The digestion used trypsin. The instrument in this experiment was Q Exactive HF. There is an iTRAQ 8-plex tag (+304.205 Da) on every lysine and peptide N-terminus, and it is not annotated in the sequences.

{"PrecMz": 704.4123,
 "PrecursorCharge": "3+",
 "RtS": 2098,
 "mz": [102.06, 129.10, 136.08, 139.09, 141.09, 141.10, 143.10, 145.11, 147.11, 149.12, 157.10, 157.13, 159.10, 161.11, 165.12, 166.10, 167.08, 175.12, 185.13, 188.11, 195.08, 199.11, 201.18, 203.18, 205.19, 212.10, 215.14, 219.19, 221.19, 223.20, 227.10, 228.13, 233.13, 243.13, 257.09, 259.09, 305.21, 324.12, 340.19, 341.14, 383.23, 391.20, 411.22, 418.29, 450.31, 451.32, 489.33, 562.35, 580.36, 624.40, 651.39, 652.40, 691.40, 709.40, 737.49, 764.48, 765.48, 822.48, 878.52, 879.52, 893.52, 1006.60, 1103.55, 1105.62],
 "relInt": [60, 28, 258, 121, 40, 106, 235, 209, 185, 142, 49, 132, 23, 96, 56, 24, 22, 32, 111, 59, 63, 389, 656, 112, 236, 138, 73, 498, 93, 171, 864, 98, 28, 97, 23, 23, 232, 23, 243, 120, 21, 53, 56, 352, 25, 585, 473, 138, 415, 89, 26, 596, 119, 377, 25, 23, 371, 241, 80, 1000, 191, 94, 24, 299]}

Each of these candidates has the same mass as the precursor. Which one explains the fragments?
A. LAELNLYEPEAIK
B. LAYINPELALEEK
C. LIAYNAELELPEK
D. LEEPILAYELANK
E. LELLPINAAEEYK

B. b and y ion matches: 4 for A, 12 for B, 5 for C, 3 for D and 2 for E.

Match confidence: 0.99
Interpreted peaks:
- 102.06: immonium E
- 136.08: immonium Y
- 157.13: int(LA-CO)
- 185.13: int(LA)
- 199.11: int(PE-CO)
- 212.10: int(NP)
- 215.14: int(EL-CO)
- 227.10: int(PE)
- 228.13: int(IN)
- 243.13: int(EL)
- 259.09: int(EE)
- 305.21: cleaved tag
- 340.19: int(PEL)
- 341.14: int(NPE)
- 391.20: int(YIN)
- 411.22: int(PELA)
- 418.29: b1
- 451.32: y1
- 489.33: b2
- 562.35: y2-H2O
- 580.36: y2
- 624.40: a3
- 652.40: b3
- 709.40: y3
- 737.49: a4
- 765.48: b4
- 822.48: y4
- 879.52: b5
- 893.52: y5
- 1006.60: y6
- 1105.62: b7